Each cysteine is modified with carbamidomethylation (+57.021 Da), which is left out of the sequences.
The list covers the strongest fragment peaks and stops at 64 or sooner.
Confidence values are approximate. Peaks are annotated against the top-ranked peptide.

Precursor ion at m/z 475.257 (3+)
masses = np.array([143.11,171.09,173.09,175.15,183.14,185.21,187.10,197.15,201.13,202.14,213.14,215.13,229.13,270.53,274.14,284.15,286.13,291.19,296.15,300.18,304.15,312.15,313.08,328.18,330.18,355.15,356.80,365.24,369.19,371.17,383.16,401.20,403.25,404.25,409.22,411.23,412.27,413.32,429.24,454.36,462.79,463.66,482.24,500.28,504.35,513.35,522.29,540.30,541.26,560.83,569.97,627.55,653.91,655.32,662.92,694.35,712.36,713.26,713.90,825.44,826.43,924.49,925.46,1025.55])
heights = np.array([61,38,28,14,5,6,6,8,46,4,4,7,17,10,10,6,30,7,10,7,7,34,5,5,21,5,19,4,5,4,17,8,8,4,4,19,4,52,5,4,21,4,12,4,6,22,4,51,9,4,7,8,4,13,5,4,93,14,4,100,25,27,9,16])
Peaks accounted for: 175.15 = y_1, 304.15 = y_2, 403.25 = y_3, 540.30 = y_4, 655.32 = y_5, 328.18 = y_5²⁺, 712.36 = y_6, 825.44 = y_7, 413.32 = y_7²⁺, 924.49 = y_8, 462.79 = y_8²⁺, 1025.55 = y_9, 513.35 = y_9²⁺, 569.97 = y_10²⁺, 627.55 = y_11²⁺, 662.92 = y_12²⁺, 171.09 = b_2, 286.13 = b_3, 500.28 = b_5, 300.18 = b_6²⁺, 522.29 = y_4-H2O, 504.35 = y_9-H2O²⁺, 653.91 = y_12-H2O²⁺, 482.24 = b_5-H2O, 291.19 = b_6-H2O²⁺, 143.11 = a_2, 356.80 = y_6²⁺ or b_7²⁺, 541.26 = y_4+i, 713.26 = y_6+i, 826.43 = y_7+i, 925.46 = y_8+i
Top hit: VADLTVLGDHVER
Match probability: 99%
Competing matches: none in contention
Intensity explained: 68%
Bond coverage: 12 of 12
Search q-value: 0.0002
Neutral mass: 1422.749 Da
Residues whose order the peaks leave open: none

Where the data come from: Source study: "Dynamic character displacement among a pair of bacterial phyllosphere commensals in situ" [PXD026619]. Organisms in this study: Rhizobium sp. Leaf68 and Sphingomonas sp. Leaf257. Proteins were digested with trypsin. Recorded with HCD fragmentation (instrument: Orbitrap Fusion). Fragment masses are of low resolution, good to about 0.5 m/z.